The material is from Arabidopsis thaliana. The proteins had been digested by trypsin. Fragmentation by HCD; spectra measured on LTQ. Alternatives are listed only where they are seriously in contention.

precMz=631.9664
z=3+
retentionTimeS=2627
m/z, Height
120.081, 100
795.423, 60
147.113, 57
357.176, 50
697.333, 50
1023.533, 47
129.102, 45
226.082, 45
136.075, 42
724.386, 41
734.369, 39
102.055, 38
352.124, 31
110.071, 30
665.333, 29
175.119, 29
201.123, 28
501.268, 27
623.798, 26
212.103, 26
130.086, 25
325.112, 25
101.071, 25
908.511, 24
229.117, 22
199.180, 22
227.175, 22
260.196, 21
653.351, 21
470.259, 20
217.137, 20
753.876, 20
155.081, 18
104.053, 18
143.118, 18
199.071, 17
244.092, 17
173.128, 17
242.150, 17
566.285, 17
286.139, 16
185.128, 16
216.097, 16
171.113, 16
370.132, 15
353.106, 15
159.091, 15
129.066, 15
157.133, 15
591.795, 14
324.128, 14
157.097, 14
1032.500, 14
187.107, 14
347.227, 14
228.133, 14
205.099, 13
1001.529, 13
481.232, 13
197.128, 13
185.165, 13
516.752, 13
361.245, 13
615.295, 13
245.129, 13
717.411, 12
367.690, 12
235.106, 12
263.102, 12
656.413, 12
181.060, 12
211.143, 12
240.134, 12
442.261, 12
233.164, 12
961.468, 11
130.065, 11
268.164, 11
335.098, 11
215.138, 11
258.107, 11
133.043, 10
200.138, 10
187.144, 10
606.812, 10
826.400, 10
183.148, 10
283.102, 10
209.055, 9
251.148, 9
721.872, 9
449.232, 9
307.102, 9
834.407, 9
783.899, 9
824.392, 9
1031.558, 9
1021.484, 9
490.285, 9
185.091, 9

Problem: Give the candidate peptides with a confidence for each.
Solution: ENGSLFDVAHM(+15.99)C(+57.02)GLSLK
Reliability: confident
Close rivals: nothing close

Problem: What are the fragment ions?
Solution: 120.081 -> imm F, 147.113 -> y1, 697.333 -> y12(2+), 129.102 -> y1-H2O, 226.082 -> b2-H2O, 102.055 -> a1, 110.071 -> imm H, 665.333 -> y12-CH4SO(2+), 623.798 -> y11(2+), 130.086 -> y1-NH3, 260.196 -> y2, 753.876 -> y13(2+), 104.053 -> imm M, 244.092 -> b2, 566.285 -> y10(2+), 286.139 -> internal DVA, 216.097 -> a2, 370.132 -> b4-H2O, 591.795 -> y11-CH4SO(2+), 1032.500 -> y9, 347.227 -> y3, 481.232 -> y8(2+), 516.752 -> y9(2+), 133.043 -> imm C(cam), 283.102 -> b3-H2O, 721.872 -> y13-CH4SO(2+), 449.232 -> y8-CH4SO(2+), 824.392 -> y7

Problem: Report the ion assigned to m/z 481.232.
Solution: The identity of the m/z 481.232 peak is y8(2+): the last 8 residues (HMCGLSLK), charge 2+.